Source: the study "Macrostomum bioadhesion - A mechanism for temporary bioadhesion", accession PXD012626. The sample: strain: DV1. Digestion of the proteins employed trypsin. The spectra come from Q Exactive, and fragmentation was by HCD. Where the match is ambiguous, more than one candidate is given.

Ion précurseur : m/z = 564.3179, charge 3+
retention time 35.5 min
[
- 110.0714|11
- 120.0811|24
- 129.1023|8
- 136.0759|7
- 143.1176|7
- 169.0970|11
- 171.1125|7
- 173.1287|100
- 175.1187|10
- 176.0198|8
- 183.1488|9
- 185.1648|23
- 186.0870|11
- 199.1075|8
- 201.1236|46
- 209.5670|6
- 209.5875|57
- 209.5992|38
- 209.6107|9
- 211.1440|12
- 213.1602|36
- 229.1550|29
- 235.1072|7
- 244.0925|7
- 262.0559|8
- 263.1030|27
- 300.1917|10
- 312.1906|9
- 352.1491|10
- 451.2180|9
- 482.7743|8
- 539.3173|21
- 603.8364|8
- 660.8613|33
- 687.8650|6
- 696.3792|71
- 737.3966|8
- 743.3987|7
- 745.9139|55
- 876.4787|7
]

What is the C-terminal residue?
Arginine, written R.

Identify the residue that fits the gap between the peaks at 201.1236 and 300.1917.
The step is 99.0681; valine (V) has residue mass 99.0684 and matches it.

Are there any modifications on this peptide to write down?
Modifications to report: none.

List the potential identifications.
SLVANEIASHLRQPR
How sure: 99%
Other candidates: none close

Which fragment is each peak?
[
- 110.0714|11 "immonium H"
- 120.0811|24 "?"
- 129.1023|8 "?"
- 136.0759|7 "?"
- 143.1176|7 "internal VA-28"
- 169.0970|11 "?"
- 171.1125|7 "internal VA"
- 173.1287|100 "a2"
- 175.1187|10 "y1"
- 176.0198|8 "?"
- 183.1488|9 "?"
- 185.1648|23 "internal LV-28"
- 186.0870|11 "internal AN"
- 199.1075|8 "?"
- 201.1236|46 "b2"
- 209.5670|6 "?"
- 209.5875|57 "?"
- 209.5992|38 "?"
- 209.6107|9 "?"
- 211.1440|12 "?"
- 213.1602|36 "internal LV"
- 229.1550|29 "?"
- 235.1072|7 "?"
- 244.0925|7 "internal NE"
- 262.0559|8 "?"
- 263.1030|27 "?"
- 300.1917|10 "b3"
- 312.1906|9 "?"
- 352.1491|10 "?"
- 451.2180|9 "?"
- 482.7743|8 "y8(2+)"
- 539.3173|21 "y9(2+)"
- 603.8364|8 "y10(2+)"
- 660.8613|33 "y11(2+)"
- 687.8650|6 "y12-17(2+)"
- 696.3792|71 "y12(2+)"
- 737.3966|8 "y13-17(2+)"
- 743.3987|7 "?"
- 745.9139|55 "y13(2+)"
- 876.4787|7 "y7-17"
]

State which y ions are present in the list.
y1, y8, y9, y10, y11, y12 and y13.

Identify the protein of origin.
Uncharacterized protein (BOX15_Mlig032554g6, A0A267H4V9), residues 117 to 131.

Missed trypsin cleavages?
Number missed: 1, directly after R12.

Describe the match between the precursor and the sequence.
The error is +2.6 ppm, given a calculated m/z of 564.3164.